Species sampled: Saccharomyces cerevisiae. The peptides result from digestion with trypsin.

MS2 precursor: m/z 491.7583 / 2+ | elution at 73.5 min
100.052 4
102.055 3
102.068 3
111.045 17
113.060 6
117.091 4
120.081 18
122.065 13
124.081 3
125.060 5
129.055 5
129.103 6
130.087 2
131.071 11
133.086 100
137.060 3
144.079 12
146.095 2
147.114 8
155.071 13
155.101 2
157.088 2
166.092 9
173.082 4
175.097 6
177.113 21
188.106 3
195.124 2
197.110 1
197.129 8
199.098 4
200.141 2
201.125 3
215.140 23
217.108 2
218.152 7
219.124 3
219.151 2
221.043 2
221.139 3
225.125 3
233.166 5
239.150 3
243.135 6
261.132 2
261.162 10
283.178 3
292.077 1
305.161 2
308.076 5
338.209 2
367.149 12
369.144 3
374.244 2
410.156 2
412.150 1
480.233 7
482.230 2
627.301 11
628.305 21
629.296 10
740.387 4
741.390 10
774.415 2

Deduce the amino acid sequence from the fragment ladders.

From precursor m/z 491.7583 and charge 2+, the neutral mass comes to 981.502 Da.

y series, C-terminal end first, starting from the mass of water plus a proton (19.018):
y1 147.114: +128.096 = K
y2 218.152: +71.038 = A
y3 367.149: +148.997 = C(+45.99)
y4 480.233: +113.084 = L/I
y5 627.301: +147.068 = F
y6 740.387: +113.086 = L/I
MH+ minus the last y ion: 242.12 = perhaps E + L/I, or K + N (order unknown)

So far the sequence reads [gap 242.12]LFLC[+45.9877]AK, with masses in place of the unread parts. Any L could be I.

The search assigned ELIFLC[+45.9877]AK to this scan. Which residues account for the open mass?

242.12 = EL (calculated 242.127)
Peptide mass: 981.503 Da (calculated).

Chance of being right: 99%
Identified fragments: 147.114 -> y1 | 218.152 -> y2 | 367.149 -> y3 | 480.233 -> y4 | 627.301 -> y5 | 740.387 -> y6 | 243.135 -> b2 | 129.103 -> y1-18 | 130.087 -> y1-17 | 200.141 -> y2-18 | 201.125 -> y2-17 | 225.125 -> b2-18 | 338.209 -> b3-18 | 102.055 -> a1 | 215.140 -> a2 | 374.244 -> internal-LIF | 410.156 -> internal-FLC[+45.9877] | 120.081 -> immonium F